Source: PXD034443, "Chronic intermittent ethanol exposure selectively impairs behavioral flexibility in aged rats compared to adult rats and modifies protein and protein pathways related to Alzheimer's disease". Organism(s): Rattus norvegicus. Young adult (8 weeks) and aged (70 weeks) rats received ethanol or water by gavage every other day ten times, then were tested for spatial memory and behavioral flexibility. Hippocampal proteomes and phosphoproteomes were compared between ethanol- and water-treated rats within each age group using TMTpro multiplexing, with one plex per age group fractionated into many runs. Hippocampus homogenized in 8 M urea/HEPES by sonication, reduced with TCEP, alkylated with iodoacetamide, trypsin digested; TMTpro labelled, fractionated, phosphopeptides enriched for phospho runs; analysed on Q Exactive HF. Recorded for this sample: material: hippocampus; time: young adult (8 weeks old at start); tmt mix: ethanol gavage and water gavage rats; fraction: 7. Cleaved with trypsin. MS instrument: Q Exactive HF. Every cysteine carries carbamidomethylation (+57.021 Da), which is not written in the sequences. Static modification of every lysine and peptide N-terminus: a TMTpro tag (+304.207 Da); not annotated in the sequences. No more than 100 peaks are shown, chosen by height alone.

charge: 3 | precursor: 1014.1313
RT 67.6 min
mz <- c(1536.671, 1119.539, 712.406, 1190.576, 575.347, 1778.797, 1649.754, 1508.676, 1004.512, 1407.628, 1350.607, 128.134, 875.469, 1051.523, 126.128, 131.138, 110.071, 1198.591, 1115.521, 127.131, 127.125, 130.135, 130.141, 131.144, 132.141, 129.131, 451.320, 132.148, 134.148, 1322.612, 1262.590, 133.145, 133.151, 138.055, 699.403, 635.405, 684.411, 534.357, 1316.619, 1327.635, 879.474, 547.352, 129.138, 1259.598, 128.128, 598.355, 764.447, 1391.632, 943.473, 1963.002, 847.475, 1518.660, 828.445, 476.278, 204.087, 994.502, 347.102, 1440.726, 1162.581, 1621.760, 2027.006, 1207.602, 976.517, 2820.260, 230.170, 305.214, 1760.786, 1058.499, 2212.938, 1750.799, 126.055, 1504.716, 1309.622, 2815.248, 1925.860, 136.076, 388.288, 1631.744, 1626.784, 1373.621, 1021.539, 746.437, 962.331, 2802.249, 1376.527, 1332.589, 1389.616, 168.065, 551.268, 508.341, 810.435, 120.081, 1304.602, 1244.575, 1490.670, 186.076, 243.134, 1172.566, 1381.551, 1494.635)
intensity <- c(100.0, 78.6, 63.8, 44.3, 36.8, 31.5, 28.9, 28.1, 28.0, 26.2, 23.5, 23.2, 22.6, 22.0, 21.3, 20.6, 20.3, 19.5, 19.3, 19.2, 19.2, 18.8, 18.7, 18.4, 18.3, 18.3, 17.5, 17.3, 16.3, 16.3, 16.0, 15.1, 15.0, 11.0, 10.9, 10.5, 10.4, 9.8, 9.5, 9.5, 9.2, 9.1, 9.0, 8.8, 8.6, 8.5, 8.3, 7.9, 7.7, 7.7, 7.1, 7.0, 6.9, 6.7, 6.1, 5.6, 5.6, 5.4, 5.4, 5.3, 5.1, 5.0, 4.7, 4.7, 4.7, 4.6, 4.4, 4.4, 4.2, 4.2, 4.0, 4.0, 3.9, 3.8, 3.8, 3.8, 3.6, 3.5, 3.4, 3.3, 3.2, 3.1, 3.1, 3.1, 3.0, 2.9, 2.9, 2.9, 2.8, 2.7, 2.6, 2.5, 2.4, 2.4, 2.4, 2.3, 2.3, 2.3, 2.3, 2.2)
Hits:
* GGGVHYEDACGELEFGDDETM(ox)K (confidence 0.99)
PTMs: oxidation on M21
Chemical formula: C116[13C]14H196N28[15N]4O47S2
Calculated monoisotopic mass: 3039.3723 Da
Precursor mass error: -0.1 ppm
Bond coverage: 19 of 21
From protein: Sodium/calcium exchanger 2 (Slc8a2, P48768)
Protein positions: 568-589
Protein's organism: Rattus norvegicus
Residues whose order the peaks leave open: G1-G3
Interpreted peaks: 110.071 [imm. H], 120.081 [imm. F], 126.128 [tag reporter], 127.125 [tag reporter], 127.131 [tag reporter], 128.128 [tag reporter], 128.134 [tag reporter], 129.131 [tag reporter], 129.138 [tag reporter], 130.135 [tag reporter], 130.141 [tag reporter], 131.138 [tag reporter], 131.144 [tag reporter], 132.141 [tag reporter], 132.148 [tag reporter], 133.145 [tag reporter], 133.151 [tag reporter], 134.148 [tag reporter], 136.076 [imm. Y], 243.134 [internal EL], 305.214 [intact tag], 347.102 [internal DAC], 451.320 [y(1)], 476.278 [b(3)], 534.357 [y(2)-CH4SO], 547.352 [a(4)], 551.268 [b(8)-H2O++], 575.347 [b(4)], 598.355 [y(2)], 635.405 [y(3)-CH4SO], 684.411 [a(5)], 699.403 [y(3)], 712.406 [b(5)], 764.447 [y(4)-CH4SO], 810.435 [y(4)-H2O], 828.445 [y(4)], 847.475 [a(6)], 875.469 [b(6)], 879.474 [y(5)-CH4SO], 943.473 [y(5)], 976.517 [a(7)], 994.502 [y(6)-CH4SO], 1004.512 [b(7)], 1051.523 [y(7)-CH4SO], 1058.499 [y(6)], 1115.521 [y(7)], 1119.539 [b(8)], 1162.581 [a(9)], 1172.566 [b(9)-H2O], 1190.576 [b(9)], 1198.591 [y(8)-CH4SO], 1244.575 [y(8)-H2O], 1262.590 [y(8)], 1322.612 [a(10)], 1327.635 [y(9)-CH4SO], 1332.589 [b(10)-H2O], 1350.607 [b(10)], 1373.621 [y(9)-H2O], 1389.616 [b(11)-H2O], 1391.632 [y(9)], 1407.628 [b(11)], 1440.726 [y(10)-CH4SO], 1504.716 [y(10)], 1508.676 [a(12)], 1518.660 [b(12)-H2O], 1536.671 [b(12)], 1621.760 [a(13)], 1626.784 [y(12)-CH4SO], 1631.744 [b(13)-H2O], 1649.754 [b(13)], 1750.799 [a(14)], 1760.786 [b(14)-H2O], 1778.797 [b(14)], 1925.860 [b(15)], 2212.938 [b(18)]